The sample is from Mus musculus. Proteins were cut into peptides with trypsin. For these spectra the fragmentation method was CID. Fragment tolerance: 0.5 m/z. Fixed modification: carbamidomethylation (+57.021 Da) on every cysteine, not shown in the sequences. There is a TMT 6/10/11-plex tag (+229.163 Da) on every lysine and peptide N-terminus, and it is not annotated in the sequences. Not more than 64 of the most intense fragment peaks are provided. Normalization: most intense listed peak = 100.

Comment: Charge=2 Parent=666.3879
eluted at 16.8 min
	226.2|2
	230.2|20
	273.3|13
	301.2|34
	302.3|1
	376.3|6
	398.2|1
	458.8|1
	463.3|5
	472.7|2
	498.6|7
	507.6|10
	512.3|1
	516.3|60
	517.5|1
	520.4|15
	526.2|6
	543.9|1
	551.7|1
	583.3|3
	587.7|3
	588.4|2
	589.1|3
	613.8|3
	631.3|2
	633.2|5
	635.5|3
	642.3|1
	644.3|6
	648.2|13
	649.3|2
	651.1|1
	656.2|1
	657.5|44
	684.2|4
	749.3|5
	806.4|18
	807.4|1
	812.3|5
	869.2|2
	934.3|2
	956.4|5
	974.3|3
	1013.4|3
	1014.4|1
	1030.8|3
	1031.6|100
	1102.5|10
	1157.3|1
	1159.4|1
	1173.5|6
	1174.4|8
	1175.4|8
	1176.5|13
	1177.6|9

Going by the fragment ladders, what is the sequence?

Taking the precursor at m/z 666.3879 with its charge of 2+, we get a neutral mass of 1330.761 Da.

y ladder, starting at 19.018 for water plus a proton, read from the C-terminus:
y1 376.3: +357.3 = K(+229.16)
y2 463.3: +87.0 = S
y3 520.4: +57.1 = G
y4 648.2: +127.8 = Q
y5 749.3: +101.1 = T
y6 806.4: +57.1 = G
y7 934.3: +127.9 = Q
y8 1031.6: +97.3 = P
MH+ - last y ion: 300.2 = A with the terminal +229.16

We read the b series from the N-terminus, starting from a proton (1.007):
b1 301.2: +300.2 = A with the terminal +229.16
b3 526.2: +225.0 = perhaps P + Q (order unknown)
b4 583.3: +57.1 = G
b5 684.2: +100.9 = T
b6 812.3: +128.1 = Q
b8 956.4: +144.1 = perhaps G + S (order unknown)
From the last b ion to the whole peptide (MH+ - H2O): 357.4 = K(+229.16)

The matched peptide reads APQGTQGSK and has a calculated mass of 1330.761 Da.

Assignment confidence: 0.99
Interpreted peaks:
- 273.3: a1
- 301.2: b1
- 376.3: y1
- 463.3: y2
- 507.6: y8-H2O++
- 516.3: y8++
- 520.4: y3
- 526.2: b3
- 583.3: b4
- 631.3: y4-NH3
- 648.2: y4
- 649.3: y4 isotope
- 657.5: precursor-H2O++
- 684.2: b5
- 749.3: y5
- 806.4: y6
- 807.4: y6 isotope
- 812.3: b6
- 934.3: y7
- 956.4: b8
- 1031.6: y8